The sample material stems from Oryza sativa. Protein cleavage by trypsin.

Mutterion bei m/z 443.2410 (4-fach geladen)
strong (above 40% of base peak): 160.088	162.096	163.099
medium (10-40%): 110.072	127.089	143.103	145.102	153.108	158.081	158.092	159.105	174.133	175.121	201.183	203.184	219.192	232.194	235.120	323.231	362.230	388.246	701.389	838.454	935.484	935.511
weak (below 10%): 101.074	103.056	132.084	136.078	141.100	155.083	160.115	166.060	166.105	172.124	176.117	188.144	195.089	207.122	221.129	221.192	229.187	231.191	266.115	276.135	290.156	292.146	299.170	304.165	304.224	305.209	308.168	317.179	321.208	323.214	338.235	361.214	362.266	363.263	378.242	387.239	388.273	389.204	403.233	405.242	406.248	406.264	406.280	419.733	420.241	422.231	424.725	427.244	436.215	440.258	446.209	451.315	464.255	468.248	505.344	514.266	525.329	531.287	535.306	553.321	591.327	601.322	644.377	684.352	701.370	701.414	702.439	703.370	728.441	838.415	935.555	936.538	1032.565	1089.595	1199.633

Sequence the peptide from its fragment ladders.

From precursor m/z 443.2410 and charge 4+, the neutral mass comes to 1768.935 Da.

In the y series, reading runs from the C-terminus and begins at water plus a proton (19.018):
y1 175.121: +156.103 = R
y2 304.165: +129.044 = E
y3 403.233: +99.068 = V
y4 531.287: +128.054 = Q
y5 644.377: +113.090 = L/I
y6 701.389: +57.012 = G
y7 838.454: +137.065 = H
y8 935.511: +97.057 = P
y9 1032.565: +97.054 = P
y10 1089.595: +57.030 = G
Whole peptide (MH+) minus the last y ion: 680.35 = residues not identified by this step

With a proton (1.007) as the starting point, the b ladder from the N-terminus reads:
b1 406.264: +405.257 = T with the terminal +304.21
b2 553.321: +147.057 = F

b 553.321 plus y 1089.595 differs from the neutral mass plus two protons by 128.03 = Q

Answer: the peptide is [iTRAQ8plex]-TFQGPPHGIQVER, with calculated mass 1768.953 Da. Telling L from I takes more than these masses.

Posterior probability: 90%
Ion assignments: y1 (175.121) | Imm-H (110.072) | y6 (701.389) | y8 (935.511) | y7 (838.454) | y1-NH3 (158.092) | b1 (406.264) | y9 (1032.565) | y4 (531.287) | y5 (644.377) | y10 (1089.595) | y7++ (419.733) | b2 (553.321) | y11-H2O (1199.633) | y3 (403.233) | y4-NH3 (514.266) | y2 (304.165) | a2 (525.329) | y8++ (468.248)